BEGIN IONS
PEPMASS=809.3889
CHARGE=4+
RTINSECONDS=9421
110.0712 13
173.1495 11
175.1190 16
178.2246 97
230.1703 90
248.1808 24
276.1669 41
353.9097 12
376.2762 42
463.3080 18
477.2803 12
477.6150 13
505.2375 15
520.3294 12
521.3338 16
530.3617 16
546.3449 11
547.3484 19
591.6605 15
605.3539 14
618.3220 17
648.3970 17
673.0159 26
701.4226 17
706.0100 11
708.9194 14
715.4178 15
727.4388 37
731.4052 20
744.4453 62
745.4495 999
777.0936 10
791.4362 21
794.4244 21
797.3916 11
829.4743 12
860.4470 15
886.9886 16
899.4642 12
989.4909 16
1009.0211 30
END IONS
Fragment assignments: y1 (175.1190); y2 (276.1669); y4 (505.2375); y5 (618.3220); y6 (731.4052); y7 (860.4470); y8 (989.4909); b3^2+ (530.3617); b3^3+ (353.9097); b7-H3PO4^2+ (715.4178); b9-H3PO4^2+ (829.4743); b10-H3PO4^2+ (886.9886); b12-H3PO4^2+ (1009.0211); whole tag (230.1703)
Shortlist:
- [TMT6plex]-K[TMT6plex]K[TMT6plex]DEGS[Phospho]DIDDEDMEELLNDTR | fairly high
PTMs: a TMT 6/10/11-plex tag on the N-terminus, a TMT 6/10/11-plex tag on K1, a TMT 6/10/11-plex tag on K2 and phosphorylation on S6
Elemental formula: C122[13C]12H220N30[15N]3O54PS
Explained intensity: 17%
Bond coverage: 8 of 20
Source protein: ATP-dependent RNA helicase DDX55 (Ddx55, Q6ZPL9)
Position in protein: 539-559
Protein's organism: Mus musculus
Precursor neutral mass: 3233.526 Da
Order taken from the database: K1-D3, E4-M13, N18-D19

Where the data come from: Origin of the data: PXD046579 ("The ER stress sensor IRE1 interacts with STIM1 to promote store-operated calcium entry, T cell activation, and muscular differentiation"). Sample species: Mus musculus. Lysis, trypsin digestion, TMT labelling, pooling, Fe-NTA phosphopeptide enrichment; nanoLC C18 180 min gradient on Orbitrap Fusion Lumos, DDA with HCD MS2 in Orbitrap. Conditions of this sample: strain: mouse embryonic fibroblasts; material: cells; medium: 25 mM glucose medium; extract: Fe-NTA phosphopeptide enrichment; mixed genotypes: IRE1 knockout and IRE1 knockout with IRE1-HA re-expression. Proteins were subjected to digestion with trypsin. The peptide ions were fragmented by HCD; the mass spectrometer was Orbitrap Fusion Lumos.